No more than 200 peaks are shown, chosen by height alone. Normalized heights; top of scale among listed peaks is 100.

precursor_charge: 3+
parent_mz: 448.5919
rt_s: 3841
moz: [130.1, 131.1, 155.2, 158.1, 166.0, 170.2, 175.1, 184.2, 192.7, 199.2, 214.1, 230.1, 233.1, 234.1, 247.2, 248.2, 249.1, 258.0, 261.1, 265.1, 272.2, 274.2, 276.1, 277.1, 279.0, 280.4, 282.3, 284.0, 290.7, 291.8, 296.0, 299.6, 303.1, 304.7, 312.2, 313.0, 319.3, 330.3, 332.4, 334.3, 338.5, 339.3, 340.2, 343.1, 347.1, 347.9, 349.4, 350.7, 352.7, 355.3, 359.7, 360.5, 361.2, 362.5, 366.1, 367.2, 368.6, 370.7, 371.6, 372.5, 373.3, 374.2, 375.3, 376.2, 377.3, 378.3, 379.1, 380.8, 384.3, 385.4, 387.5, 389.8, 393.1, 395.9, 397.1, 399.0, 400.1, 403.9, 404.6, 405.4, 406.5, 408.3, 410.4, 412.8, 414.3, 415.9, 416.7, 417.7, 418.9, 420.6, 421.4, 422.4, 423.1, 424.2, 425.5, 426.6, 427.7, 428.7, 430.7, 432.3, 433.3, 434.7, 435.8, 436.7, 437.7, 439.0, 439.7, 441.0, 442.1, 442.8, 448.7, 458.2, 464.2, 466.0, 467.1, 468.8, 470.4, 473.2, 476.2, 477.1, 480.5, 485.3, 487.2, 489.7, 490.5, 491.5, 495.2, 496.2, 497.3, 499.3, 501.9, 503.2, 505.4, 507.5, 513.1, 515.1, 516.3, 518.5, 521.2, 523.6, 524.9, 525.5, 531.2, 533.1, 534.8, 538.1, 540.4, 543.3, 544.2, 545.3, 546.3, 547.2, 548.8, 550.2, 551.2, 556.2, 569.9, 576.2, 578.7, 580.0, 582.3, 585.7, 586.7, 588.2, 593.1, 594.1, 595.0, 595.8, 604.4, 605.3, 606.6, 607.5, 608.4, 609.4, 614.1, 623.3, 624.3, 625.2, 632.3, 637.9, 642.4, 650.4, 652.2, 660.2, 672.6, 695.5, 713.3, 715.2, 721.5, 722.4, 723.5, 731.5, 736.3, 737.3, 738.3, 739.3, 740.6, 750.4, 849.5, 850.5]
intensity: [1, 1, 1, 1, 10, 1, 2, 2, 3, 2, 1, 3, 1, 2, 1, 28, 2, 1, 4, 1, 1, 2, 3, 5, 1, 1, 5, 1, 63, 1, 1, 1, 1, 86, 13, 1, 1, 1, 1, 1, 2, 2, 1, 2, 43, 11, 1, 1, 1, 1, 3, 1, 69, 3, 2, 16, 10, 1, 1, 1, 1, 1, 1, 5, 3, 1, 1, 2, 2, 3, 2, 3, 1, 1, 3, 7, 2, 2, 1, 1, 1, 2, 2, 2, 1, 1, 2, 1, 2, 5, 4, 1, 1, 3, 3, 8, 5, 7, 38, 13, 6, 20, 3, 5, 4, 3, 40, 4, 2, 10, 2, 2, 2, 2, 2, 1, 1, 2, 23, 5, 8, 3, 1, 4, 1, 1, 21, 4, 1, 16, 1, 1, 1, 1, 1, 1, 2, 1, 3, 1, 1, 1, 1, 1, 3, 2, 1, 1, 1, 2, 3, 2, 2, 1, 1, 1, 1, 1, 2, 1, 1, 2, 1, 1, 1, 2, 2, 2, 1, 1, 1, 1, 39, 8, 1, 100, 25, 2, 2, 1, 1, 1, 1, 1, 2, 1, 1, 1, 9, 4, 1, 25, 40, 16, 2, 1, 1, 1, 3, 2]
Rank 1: (tmt)-HQIIFEATR
Chance of being right: 0.99
Competing matches: none close
Elemental formula: C58[13C]4H99N16[15N]O16
Theoretical neutral mass: 1342.7560 Da
Mass error: -1.6 ppm
Backbone bonds with an ion: 8 of 8
Protein match: MAM domain-containing protein 2 (Mamdc2, Q8CG85)
Species: Mus musculus
Measured neutral mass: 1342.754 Da
Order not fixed by the main ion series: none
Marked peaks:
175.1 y1
248.2 b2++
276.1 y2
304.7 b3++
312.2 y5++
347.1 y3
361.2 b4++
367.2 b1
368.6 y6++
434.7 b5++
442.8 prec-H2O+++
476.2 y4
495.2 b2
496.2 b2 iso1
499.3 b6++
608.4 b3
609.4 b3 iso1
623.3 y5
624.3 y5 iso1
721.5 b4
722.4 b4 iso1
736.3 y6
737.3 y6 iso1

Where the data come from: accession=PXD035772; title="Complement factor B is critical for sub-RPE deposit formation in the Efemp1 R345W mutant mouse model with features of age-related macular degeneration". Sample from Mus musculus. Proteins were subjected to digestion with trypsin. Measured on Orbitrap Fusion Lumos (CID). Fragment tolerance: 0.5 m/z.